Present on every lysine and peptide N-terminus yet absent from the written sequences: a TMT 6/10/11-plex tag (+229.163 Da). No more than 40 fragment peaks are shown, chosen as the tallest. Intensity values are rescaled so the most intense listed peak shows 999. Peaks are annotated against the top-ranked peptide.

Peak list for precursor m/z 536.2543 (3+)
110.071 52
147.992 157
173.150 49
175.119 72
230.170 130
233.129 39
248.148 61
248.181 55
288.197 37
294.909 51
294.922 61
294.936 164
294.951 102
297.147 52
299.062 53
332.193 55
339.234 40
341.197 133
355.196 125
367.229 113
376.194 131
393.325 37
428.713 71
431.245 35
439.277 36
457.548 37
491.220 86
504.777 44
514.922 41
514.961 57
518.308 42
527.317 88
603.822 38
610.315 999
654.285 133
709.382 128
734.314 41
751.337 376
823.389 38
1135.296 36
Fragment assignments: y1 (175.119); y3 (376.194); y4 (491.220); y5 (654.285); y6 (751.337); b1 (367.229); b2++ (248.148); b3 (610.315); b4 (709.382); b4++ (355.196); b5++ (428.713); y6-NH3 (734.314); b3-NH3++ (297.147); a1 (339.234); parent-CH4SO+++ (514.922); imm. H (110.071); tag ion (230.170)
Likeliest peptide: HQDVM[+15.9949]PYDSNR
Confidence: very high, 99%
Lower-ranked matches: none found
Elemental formula: C64[13C]4H104N19[15N]O23S
Precursor mass error: +0.1 ppm
Explained intensity: 65%
Bonds covered: 9 of 10

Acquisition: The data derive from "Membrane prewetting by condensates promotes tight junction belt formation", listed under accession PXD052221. The analysed material came from Canis lupus familiaris. Sample details: strain: MDCK-II. The proteins had been digested by trypsin. Measurements were performed with Orbitrap Fusion Lumos as the instrument.